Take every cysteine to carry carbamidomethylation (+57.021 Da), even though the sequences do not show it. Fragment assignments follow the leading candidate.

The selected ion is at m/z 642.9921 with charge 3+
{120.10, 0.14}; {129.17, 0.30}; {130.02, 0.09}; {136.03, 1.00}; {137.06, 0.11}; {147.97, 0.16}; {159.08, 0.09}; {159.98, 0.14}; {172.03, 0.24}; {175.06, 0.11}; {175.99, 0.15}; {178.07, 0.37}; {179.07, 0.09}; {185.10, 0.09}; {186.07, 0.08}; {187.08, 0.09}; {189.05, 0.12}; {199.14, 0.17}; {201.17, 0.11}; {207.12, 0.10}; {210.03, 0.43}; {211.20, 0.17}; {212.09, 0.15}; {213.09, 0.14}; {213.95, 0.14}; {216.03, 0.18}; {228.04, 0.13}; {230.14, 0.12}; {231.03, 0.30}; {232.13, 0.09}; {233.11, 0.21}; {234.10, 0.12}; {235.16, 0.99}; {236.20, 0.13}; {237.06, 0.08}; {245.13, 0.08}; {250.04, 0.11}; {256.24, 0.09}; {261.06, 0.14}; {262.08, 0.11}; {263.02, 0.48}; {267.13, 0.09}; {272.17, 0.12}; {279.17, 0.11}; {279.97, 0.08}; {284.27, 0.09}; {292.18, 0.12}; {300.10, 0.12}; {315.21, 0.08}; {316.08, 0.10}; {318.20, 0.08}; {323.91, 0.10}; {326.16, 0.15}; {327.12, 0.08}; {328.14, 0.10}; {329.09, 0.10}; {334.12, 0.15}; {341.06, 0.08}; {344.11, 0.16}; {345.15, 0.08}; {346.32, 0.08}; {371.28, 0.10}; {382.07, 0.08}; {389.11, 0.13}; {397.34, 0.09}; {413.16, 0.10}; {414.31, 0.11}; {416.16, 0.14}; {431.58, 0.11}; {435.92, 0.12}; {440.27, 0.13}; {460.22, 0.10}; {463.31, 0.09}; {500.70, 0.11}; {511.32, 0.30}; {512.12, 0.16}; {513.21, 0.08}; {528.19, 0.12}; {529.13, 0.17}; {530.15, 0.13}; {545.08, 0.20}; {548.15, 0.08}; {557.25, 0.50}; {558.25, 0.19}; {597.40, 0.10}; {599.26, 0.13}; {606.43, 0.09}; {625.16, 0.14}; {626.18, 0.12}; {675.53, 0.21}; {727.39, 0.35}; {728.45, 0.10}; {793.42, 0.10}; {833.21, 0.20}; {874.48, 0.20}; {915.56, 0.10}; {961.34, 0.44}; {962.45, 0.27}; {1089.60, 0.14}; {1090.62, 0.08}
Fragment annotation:
mz,ion
136.03,imm. Y
235.16,a2
557.25,y5
263.02,b2
961.34,y9
727.39,y7
231.03,y4²⁺
962.45,y9+i
675.53,y12²⁺
833.21,y15²⁺
874.48,y8
558.25,y5+i
334.12,b3
120.10,imm. F
1089.60,y10
175.06,y1
460.22,y4
728.45,y7+i
463.31,b4
1090.62,y10+i
245.13,b2-H2O
Top hit: VYAEDPYKSFGLPS[+27.9949]IGR - very likely
PTMs: formylation on S14 | Molecular formula: C89H131N21O27 | Error: +1.1 ppm | Intensity explained: 37% | Backbone bonds with an ion: 11 of 16 | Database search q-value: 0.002 | Protein match: Propionyl-CoA carboxylase alpha chain, mitochondrial (Pcca, P14882) | Species: Rattus norvegicus

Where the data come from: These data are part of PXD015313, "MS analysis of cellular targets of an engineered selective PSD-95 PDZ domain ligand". In terms of species, the sample is from Rattus norvegicus. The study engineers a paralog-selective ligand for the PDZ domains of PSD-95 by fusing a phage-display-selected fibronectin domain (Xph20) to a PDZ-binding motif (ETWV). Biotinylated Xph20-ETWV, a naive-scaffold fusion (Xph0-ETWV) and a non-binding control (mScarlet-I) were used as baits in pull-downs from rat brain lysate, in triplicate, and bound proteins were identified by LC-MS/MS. Enzyme used for proteolysis: trypsin. Data were collected with HCD fragmentation on Orbitrap Fusion Lumos. Fragment masses are of low resolution, good to about 0.5 m/z.